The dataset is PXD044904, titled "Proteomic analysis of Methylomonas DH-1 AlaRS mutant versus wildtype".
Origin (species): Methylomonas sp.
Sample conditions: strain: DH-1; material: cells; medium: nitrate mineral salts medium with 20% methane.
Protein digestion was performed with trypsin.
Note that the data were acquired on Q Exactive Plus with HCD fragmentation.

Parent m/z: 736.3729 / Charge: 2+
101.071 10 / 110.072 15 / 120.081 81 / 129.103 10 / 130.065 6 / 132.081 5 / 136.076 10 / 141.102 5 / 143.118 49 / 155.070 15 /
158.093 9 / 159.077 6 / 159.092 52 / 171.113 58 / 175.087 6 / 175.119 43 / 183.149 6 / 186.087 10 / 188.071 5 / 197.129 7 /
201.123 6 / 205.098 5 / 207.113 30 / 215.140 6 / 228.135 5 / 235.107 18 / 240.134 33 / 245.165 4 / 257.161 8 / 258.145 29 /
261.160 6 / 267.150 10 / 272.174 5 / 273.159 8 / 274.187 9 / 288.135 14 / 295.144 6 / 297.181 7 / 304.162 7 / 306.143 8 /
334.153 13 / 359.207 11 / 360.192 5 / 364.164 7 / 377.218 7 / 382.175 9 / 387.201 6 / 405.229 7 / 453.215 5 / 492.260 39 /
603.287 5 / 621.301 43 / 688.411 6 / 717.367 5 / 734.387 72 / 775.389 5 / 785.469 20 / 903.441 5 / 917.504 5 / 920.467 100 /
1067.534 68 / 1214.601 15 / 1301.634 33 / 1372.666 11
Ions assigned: 120.081: imm. F, 143.118: a2, 158.093: y1-NH3, 159.077: int AS, 159.092: imm. W, 171.113: b2, 175.119: y1, 207.113: int SF-CO, 235.107: int SF, 240.134: b3-H2O, 257.161: y2-NH3, 258.145: b3, 267.150: int FF-CO, 274.187: y2, 288.135: int ASF-H2O, 295.144: int FF, 306.143: int ASF, 334.153: int FW, 364.164: int SFF-H2O, 382.175: int SFF, 387.201: b4-H2O, 405.229: y3, 453.215: int ASFF, 492.260: y4, 603.287: y5-H2O, 621.301: y5, 717.367: y6-NH3, 734.387: y6, 903.441: y7-NH3, 920.467: y7, 1214.601: y9, 1301.634: y10, 1372.666: y11
Ranked matches:
- VASFFWLESMVR - 99%
Modifications: none; Calculated mass: 1470.7330 Da; Explained intensity: 74%; Bonds covered: 10 of 11; Precursor neutral mass: 1470.731 Da; Residues whose order the peaks leave open: none